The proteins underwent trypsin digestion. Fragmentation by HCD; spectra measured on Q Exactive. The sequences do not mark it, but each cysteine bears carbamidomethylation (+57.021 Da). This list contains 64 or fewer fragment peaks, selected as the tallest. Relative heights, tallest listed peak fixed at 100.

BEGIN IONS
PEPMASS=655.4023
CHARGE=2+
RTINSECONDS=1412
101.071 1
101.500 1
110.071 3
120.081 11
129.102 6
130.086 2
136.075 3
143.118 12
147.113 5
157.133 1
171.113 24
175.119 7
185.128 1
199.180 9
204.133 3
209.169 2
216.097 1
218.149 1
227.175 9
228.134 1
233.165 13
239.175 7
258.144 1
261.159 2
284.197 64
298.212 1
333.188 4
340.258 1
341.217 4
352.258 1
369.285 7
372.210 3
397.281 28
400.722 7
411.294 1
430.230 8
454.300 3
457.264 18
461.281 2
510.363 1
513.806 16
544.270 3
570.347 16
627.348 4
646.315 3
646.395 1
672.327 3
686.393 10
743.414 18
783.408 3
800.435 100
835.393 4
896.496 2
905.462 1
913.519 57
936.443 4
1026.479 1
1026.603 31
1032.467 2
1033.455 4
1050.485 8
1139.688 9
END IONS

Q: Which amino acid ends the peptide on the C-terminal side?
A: Arginine, symbol R.

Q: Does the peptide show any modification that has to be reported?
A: No modifications to list.

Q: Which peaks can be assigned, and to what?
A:
ion	m/z
y1 +R	175.119
y3 +GT	333.188
y4 +K	461.281
y6 +PQ	686.393
y7 +G	743.414
y7²⁺	372.210
y8 +G	800.435
y8²⁺	400.722
y9 +I	913.519
y9²⁺	457.264
y10 +L	1026.603
y10²⁺	513.806
y11 +I	1139.688
y11²⁺	570.347
b2 +AV	171.113
b3 +I	284.197
b4 +L	397.281
b5 +I	510.363
y8-NH3	783.408
y9-NH3	896.496
a2	143.118
a4	369.285
p-H2O²⁺	646.395
int. IL-CO	199.180
int. IL	227.175
int. IGG	228.134
int. ILI	340.258
int. LIGG	341.217
immonium Q	101.071

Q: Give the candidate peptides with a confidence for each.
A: AVILIGGPQKGTR (0.99)

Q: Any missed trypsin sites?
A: The number of missed sites is 1: after K10.

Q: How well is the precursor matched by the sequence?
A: The calculated value is m/z 655.4012, and the resulting error is +1.7 ppm.